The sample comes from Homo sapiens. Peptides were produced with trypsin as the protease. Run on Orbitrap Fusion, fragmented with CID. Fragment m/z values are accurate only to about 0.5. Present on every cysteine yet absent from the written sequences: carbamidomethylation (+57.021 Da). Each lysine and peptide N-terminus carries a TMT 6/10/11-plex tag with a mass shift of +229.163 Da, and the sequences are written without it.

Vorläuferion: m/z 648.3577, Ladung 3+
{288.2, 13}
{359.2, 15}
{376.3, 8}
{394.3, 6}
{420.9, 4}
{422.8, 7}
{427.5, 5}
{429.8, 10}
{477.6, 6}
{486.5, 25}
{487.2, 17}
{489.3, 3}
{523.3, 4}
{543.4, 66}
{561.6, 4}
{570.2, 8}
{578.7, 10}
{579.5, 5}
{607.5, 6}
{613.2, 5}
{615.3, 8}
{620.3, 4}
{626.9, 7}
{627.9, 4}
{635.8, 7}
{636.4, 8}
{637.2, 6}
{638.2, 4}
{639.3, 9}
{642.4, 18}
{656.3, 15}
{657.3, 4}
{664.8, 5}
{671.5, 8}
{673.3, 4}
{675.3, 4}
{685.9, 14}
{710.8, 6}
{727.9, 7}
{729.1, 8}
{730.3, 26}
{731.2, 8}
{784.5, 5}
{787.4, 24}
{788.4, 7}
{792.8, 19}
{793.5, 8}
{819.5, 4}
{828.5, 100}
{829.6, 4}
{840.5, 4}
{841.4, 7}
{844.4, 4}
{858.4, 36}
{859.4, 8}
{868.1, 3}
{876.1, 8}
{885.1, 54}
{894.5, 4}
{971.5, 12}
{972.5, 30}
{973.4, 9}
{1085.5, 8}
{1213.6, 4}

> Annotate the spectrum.
288.2 -> y2, 359.2 -> y3, 429.8 -> y7 2+, 543.4 -> b8 2+ or b3, 578.7 -> y10 2+, 615.3 -> y5, 639.3 -> b4-NH3, 642.4 -> p-H2O 3+, 656.3 -> b4, 657.3 -> b4 M+1, 664.8 -> b10 2+, 730.3 -> y6, 731.2 -> y6 M+1, 787.4 -> b5, 788.4 -> b5 M+1, 792.8 -> b12 2+, 819.5 -> b13-H2O 2+, 828.5 -> b13 2+, 841.4 -> y7-NH3, 844.4 -> b6, 858.4 -> y7, 859.4 -> y7 M+1, 885.1 -> b14 2+, 971.5 -> y8, 972.5 -> b7, 973.4 -> b7 M+1, 1085.5 -> b8, 1213.6 -> b9

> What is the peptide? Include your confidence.
ALELMGQLQDQQALR - very high, 99%

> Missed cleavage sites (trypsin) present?
The peptide contains none.

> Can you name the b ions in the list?
b4, b5, b6, b7, b8, b9, b10, b12, b13 and b14.